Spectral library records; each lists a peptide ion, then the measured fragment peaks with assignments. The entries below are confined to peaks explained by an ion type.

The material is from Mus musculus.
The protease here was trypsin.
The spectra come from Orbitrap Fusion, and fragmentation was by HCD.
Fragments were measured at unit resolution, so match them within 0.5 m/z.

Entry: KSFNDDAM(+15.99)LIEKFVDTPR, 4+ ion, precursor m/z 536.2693
157.08 <389> = y1-18
272.16 <320> = y2
373.19 <595> = y3
374.21 <159> = y3 M+1
488.15 <924> = y4
489.20 <222> = y4 M+1
496.15 <416> = y8^2
552.64 <498> = y9^2 or b14^3
587.31 <446> = y5
609.43 <999> = y10^2
707.19 <567> = b6
734.34 <700> = y6
778.24 <783> = b7
779.26 <303> = b7 M+1
845.36 <86> = y7-17
862.47 <241> = y7
863.38 <108> = y7 M+1
925.27 <327> = b8
991.40 <354> = y8
992.46 <158> = y8 M+1
1038.43 <151> = b9
1104.56 <67> = y9
1217.60 <43> = y10
1280.69 <46> = b11
Posterior probability: 0.99

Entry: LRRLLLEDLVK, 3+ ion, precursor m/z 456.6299
129.12 <120> = y1-18
130.14 <140> = y1-17
147.13 <151> = y1
246.18 <33> = y2
359.24 <24> = y3
409.41 <60> = b3-17
447.97 <56> = b7^2
505.48 <999> = b8^2
522.29 <40> = b4-17
561.92 <269> = b9^2
611.45 <98> = b10^2
716.37 <11> = y6
1122.69 <10> = b9
Posterior probability: 0.99